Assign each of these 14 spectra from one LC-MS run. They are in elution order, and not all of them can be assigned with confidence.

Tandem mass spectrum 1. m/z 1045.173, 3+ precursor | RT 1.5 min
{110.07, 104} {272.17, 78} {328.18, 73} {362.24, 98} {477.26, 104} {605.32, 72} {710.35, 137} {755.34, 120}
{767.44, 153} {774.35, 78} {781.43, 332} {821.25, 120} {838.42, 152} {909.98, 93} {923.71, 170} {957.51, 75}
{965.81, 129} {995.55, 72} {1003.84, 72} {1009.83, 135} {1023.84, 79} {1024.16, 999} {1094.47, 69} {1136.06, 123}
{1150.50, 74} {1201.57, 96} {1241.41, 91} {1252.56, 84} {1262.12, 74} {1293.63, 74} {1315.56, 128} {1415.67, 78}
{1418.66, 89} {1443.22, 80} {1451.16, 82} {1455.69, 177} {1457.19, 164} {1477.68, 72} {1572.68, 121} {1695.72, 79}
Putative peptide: (+304.21)-GDAGP(+15.99)AGPK(+304.21)GEP(+15.99)GSP(+15.99)GENGAP(+15.99)GQM(+15.99)GPR (20%); (+304.21)-GDAGPAGP(+15.99)K(+304.21)GEP(+15.99)GSP(+15.99)GENGAP(+15.99)GQM(+15.99)GPR (20%)
Localization is not certain.
Assigned peaks (top candidate):
ion	m/z
y_2+	272.17
y_7+	774.35
y_13+	1315.56
y_16+	1572.68
y_24++	1293.63
b_1+	362.24
b_2+	477.26
b_4+	605.32
b_11++	781.43
b_14++	909.98
y_7-CH4SO+	710.35
b_15-H2O++	957.51
b_19-H2O++	1136.06
precursor-CH4SO+++	1023.84

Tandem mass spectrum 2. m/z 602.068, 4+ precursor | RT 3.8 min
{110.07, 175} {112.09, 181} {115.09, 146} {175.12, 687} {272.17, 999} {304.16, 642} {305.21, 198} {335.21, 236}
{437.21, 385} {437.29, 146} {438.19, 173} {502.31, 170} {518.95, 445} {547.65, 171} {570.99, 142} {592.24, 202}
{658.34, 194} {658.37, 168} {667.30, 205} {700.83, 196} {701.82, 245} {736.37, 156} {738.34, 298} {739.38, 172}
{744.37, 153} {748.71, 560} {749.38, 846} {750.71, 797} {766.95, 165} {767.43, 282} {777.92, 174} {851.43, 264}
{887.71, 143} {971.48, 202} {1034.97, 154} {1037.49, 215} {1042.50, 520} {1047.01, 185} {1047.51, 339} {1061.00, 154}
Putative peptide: (+304.21)-K(+304.21)HEAIETDIAAYEER + a sodium ion in place of a proton (+21.982 Da) (site open) (40%)
Assigned peaks:
ion	m/z
y_1+	175.12
y_2+	304.16
y_5+	667.30
y_6+	738.34
y_7+	851.43
y_12++	701.82
b_3++	502.31
b_3+++	335.21
b_8++	777.92
b_8+++	518.95
imm H	110.07
imm R-NH3	112.09
whole tag	305.21

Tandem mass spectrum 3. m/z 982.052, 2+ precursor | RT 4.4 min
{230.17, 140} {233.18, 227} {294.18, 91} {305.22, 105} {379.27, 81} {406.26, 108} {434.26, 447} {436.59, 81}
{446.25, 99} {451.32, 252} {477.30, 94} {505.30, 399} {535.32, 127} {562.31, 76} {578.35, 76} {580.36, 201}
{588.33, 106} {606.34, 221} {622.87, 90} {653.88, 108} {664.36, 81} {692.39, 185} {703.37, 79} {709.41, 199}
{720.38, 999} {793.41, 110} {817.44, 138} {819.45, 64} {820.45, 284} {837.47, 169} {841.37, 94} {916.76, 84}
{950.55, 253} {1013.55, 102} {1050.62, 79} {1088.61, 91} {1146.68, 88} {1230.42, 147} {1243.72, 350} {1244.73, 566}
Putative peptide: (+304.21)-EATNPPVIQEEK(+304.21) (99%)
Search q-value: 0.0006
Assigned peaks:
ion	m/z
y_1+	451.32
y_2+	580.36
y_3+	709.41
y_4+	837.47
y_5+	950.55
y_7+	1146.68
y_8+	1243.72
b_1+	434.26
b_2+	505.30
b_3+	606.34
b_4+	720.38
b_5+	817.44
b_7+	1013.55
y_4-H2O+	819.45
y_4-NH3+	820.45
b_3-H2O+	588.33
a_1+	406.26
a_2+	477.30
a_3+	578.35
a_4+	692.39
int(PPV)	294.18
int(PPVIQ)	535.32
int(PPVIQE)	664.36
whole tag	305.22

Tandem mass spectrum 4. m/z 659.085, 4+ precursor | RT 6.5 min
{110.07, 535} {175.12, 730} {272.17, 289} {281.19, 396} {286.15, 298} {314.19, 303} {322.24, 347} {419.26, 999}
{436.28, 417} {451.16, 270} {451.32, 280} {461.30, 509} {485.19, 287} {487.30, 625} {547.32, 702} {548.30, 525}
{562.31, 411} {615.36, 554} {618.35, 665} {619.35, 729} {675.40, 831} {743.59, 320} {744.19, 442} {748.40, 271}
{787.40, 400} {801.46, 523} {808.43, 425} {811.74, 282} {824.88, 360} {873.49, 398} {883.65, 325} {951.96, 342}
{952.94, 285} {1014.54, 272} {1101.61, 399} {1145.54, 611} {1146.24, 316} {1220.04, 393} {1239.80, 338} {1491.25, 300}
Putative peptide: (+304.21)-NQALN(+0.98)TDNYGHDLASVQALQR (50%); (+304.21)-NQALNTDN(+0.98)YGHDLASVQALQR (30%)
Localization is not certain.
Assigned peaks (top candidate):
ion	m/z
y_1+	175.12
y_4+	487.30
y_5+	615.36
y_7+	801.46
y_17++	951.96
b_1+	419.26
b_2+	547.32
b_3+	618.35
b_12++	824.88
y_2-NH3+	286.15
imm H	110.07

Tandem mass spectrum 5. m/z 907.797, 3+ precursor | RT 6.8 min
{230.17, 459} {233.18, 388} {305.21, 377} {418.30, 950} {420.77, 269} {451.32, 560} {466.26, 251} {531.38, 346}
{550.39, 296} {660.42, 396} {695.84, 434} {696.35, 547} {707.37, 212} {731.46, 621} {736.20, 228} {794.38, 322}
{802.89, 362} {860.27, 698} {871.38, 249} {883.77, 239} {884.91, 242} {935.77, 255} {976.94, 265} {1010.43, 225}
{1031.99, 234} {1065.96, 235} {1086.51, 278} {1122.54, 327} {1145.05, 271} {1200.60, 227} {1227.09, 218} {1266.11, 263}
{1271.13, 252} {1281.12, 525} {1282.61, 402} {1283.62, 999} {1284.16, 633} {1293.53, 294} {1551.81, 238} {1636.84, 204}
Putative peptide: (+304.21)-LLEAHEEQNVDSYTESVK(+304.21) and a sodium ion in place of a proton (+21.982 Da), position not fixed by the fragments (40%)
Assigned peaks:
ion	m/z
y_1+	451.32
y_2+	550.39
b_1+	418.30
b_2+	531.38
b_3+	660.42
b_4+	731.46
b_11++	802.89
b_16++	1086.51
b_11-NH3++	794.38
whole tag	305.21

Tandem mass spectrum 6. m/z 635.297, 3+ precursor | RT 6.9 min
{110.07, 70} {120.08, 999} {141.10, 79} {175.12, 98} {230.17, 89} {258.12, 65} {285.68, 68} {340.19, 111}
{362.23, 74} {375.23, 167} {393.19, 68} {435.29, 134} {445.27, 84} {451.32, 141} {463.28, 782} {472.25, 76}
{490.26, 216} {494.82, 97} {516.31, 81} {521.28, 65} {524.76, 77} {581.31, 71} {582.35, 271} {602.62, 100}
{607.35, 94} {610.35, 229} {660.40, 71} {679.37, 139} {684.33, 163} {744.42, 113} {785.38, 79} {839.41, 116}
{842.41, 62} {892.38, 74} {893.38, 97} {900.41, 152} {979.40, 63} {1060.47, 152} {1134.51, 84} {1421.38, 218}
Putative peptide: (+304.21)-GTFC(+57.02)SFDTPD(-18.01)DSIR (75%); (+304.21)-GTFC(+57.02)SFDTPDD(-18.01)SIR (10%)
Localization is not certain.
Assigned peaks (top candidate):
ion	m/z
y_1+	175.12
y_3+	375.23
y_4+	490.26
y_6+	684.33
y_7+	785.38
y_7++	393.19
y_8+	900.41
y_10+	1134.51
b_1+	362.23
b_2+	463.28
b_3+	610.35
y_4-H2O+	472.25
b_2-H2O+	445.27
b_5-H2O+	839.41
a_2+	435.29
a_3+	582.35
imm F	120.08

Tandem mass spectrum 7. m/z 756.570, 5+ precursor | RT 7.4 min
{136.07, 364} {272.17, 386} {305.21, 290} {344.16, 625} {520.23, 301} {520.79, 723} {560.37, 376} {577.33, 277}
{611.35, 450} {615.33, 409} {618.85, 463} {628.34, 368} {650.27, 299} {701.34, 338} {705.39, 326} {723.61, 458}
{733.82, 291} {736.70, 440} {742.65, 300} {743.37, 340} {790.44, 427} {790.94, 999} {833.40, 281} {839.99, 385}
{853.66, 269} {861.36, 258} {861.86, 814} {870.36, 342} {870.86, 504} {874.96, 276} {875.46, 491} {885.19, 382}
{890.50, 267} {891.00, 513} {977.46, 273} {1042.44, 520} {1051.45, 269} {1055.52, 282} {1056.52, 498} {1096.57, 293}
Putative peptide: DNGDGTHTVHYTPATDGPYTVAVK(+304.21)YADQEVPR (90%)
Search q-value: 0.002
Assigned peaks:
ion	m/z
y_2+	272.17
y_5+	628.34
y_6+	743.37
y_8+	977.46
y_9++	705.39
y_11++	790.44
y_12++	839.99
y_13++	890.50
b_14++	733.82
b_17++	870.36
b_17-H2O++	861.36
b_17-NH3++	861.86
b_20-NH3++	1042.44
imm Y	136.07
whole tag	305.21
b_17++ isotope	870.86
y_13++ isotope	891.00

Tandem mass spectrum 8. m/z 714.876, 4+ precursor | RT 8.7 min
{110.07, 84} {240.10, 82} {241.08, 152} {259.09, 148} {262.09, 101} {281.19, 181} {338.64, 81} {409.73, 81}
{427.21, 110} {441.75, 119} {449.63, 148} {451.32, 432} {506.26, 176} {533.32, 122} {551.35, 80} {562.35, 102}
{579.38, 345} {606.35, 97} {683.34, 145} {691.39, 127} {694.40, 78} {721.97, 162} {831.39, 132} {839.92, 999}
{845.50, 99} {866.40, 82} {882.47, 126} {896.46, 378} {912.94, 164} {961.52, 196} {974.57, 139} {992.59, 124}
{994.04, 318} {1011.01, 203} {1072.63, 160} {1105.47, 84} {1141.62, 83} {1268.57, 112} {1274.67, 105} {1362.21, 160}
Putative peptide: (+304.21)-DLGALAQVHAEN(-17.03)GDIVEEEQK(+304.21) (35%)
Assigned peaks:
ion	m/z
y_1+	451.32
y_2+	579.38
b_2+	533.32
b_6+	845.50
b_8+	1072.63
b_14++	839.92
b_15++	896.46
y_3-NH3+	691.39
b_14-NH3++	831.39
a_3+	562.35
int(EE-H2O)	241.08
int(EE)	259.09
imm H	110.07

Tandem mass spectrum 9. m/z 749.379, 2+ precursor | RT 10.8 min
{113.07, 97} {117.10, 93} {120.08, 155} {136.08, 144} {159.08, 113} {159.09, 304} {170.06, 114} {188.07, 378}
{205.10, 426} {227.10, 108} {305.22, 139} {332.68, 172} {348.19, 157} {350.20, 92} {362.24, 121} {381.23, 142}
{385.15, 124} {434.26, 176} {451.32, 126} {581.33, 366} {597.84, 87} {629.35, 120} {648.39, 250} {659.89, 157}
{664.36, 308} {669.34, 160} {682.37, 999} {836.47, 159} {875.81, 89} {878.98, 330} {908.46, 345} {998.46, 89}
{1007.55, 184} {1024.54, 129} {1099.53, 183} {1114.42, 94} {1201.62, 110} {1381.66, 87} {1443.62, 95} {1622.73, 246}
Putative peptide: (+304.21)-EFTPEVQASW (99%)
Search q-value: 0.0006
Termini: one end was not made by the enzyme
Assigned peaks:
ion	m/z
y_1+	205.10
b_1+	434.26
b_2+	581.33
b_3+	682.37
b_5+	908.46
b_6+	1007.55
b_3-H2O+	664.36
int(AS)	159.08
int(PE)	227.10
imm F	120.08
imm W	159.09
whole tag	305.22

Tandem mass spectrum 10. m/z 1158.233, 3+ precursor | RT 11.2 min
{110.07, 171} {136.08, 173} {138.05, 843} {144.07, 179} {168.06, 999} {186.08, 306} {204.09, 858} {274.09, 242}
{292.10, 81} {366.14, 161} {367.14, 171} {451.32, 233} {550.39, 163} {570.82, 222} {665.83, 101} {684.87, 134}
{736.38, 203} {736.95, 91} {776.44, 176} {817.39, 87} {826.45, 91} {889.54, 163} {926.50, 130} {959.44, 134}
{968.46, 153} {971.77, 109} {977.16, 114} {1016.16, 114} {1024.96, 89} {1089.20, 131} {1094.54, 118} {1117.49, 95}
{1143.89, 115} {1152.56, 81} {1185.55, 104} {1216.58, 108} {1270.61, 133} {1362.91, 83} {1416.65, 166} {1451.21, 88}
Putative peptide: (+304.21)-STAGDTHLGGEDFDN(+0.98)RMVSHLAEEFK(+304.21) (55%)
Assigned peaks:
ion	m/z
y_1+	451.32
b_5+	736.38
b_11++	665.83
precursor-NH3+++	1152.56
imm H	110.07

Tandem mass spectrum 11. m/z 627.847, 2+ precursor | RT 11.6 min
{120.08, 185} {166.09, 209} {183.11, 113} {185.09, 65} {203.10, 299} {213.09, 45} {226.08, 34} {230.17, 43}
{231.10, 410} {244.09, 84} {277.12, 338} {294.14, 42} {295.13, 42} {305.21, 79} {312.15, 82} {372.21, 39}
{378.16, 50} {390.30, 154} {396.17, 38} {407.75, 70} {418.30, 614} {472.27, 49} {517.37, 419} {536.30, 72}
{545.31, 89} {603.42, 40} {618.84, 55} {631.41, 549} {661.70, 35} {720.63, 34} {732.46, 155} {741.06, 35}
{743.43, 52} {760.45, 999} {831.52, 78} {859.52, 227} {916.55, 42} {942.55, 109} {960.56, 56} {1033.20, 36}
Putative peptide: (+304.21)-LVNEVTEF (99%)
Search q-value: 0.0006
Termini: one end was not made by the enzyme
Assigned peaks:
ion	m/z
y_1+	166.09
y_2+	295.13
y_3+	396.17
b_1+	418.30
b_2+	517.37
b_3+	631.41
b_4+	760.45
b_5+	859.52
b_6+	960.56
y_2-H2O+	277.12
y_3-H2O+	378.16
b_4-NH3+	743.43
b_6-H2O+	942.55
a_1+	390.30
a_3+	603.42
a_4+	732.46
a_5+	831.52
precursor-H2O++	618.84
int(TE-CO)	203.10
int(TE-H2O)	213.09
int(NE-H2O)	226.08
int(TE)	231.10
int(NE)	244.09
imm F	120.08
whole tag	305.21

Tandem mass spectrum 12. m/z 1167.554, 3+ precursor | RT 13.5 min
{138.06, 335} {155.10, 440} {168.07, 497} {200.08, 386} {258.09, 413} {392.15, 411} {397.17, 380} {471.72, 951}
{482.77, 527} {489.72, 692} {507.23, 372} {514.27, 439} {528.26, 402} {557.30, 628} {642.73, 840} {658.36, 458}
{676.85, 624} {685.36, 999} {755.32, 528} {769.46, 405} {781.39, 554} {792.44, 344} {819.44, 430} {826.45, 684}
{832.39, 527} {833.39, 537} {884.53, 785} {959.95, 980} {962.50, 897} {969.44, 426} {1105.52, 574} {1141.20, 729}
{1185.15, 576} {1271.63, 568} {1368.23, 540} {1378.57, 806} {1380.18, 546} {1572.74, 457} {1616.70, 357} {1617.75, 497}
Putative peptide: (+304.21)-DHQPC(+57.02)IIFMDEIDAIGGRRFSEGTSADR isolated at M+3 (75%)
Assigned peaks:
ion	m/z
b_2+	557.30
b_3+	685.36
b_5++	471.72
b_6++	528.26
b_13++	959.95

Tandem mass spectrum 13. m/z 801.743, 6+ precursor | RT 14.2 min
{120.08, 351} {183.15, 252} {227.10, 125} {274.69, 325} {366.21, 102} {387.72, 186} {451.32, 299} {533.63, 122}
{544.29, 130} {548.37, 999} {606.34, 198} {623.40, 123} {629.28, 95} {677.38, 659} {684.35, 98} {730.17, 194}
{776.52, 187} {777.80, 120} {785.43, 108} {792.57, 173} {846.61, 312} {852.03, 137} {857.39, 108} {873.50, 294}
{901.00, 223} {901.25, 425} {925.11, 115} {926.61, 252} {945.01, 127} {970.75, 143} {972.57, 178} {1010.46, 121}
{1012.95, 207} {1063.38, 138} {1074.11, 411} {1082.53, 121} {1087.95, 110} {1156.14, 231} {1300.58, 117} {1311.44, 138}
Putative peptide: (+304.21)-ETAAPVVPELSSDIDSSNFDDIEDDK(+304.21)GDVETFPIPK(+304.21) isolated at M+1 (55%)
Assigned peaks:
ion	m/z
y_1+	451.32
y_2+	548.37
y_2++	274.69
y_15++	1156.14
b_3+	606.34
b_4+	677.38
b_6+	873.50
b_7+	972.57
int(PE)	227.10
int(PELSSD)	629.28
imm F	120.08

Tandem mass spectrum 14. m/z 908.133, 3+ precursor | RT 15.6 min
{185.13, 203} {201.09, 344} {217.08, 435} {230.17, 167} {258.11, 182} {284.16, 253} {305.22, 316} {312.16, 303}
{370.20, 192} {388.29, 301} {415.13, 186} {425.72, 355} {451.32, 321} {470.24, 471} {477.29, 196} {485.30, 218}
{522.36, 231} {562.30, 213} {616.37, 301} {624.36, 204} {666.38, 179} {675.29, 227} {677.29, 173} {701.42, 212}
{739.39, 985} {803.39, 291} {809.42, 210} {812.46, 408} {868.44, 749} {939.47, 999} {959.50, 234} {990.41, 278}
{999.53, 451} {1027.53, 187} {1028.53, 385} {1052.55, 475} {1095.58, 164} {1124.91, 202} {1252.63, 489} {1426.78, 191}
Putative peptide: (+304.21)-TAFDEAIAELDTLS(-18.01)EESYK(+304.21) (65%); (+304.21)-TAFDEAIAELDTLSEE(-18.01)SYK(+304.21) (20%)
Localization is not certain.
Assigned peaks (top candidate):
ion	m/z
y_1+	451.32
y_3+	701.42
y_5+	959.50
y_6+	1028.53
b_2+	477.29
b_3+	624.36
b_4+	739.39
b_5+	868.44
b_6+	939.47
b_7+	1052.55
b_9+	1252.63
y_4-H2O+	812.46
y_7-H2O++	562.30
int(AI)	185.13
int(EA)	201.09
int(DT)	217.08
int(TLS(-18.01))	284.16
int(LS(-18.01)E)	312.16
whole tag	305.22

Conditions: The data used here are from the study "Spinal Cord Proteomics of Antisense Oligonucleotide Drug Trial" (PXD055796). Sample species: Homo sapiens. Sample conditions: run type: fraction series; material: spinal cord tissue; extract: high-pH reversed-phase peptide fraction; fraction: 56. The digesting enzyme was trypsin. Fragmentation: HCD; instrument: Orbitrap Astral.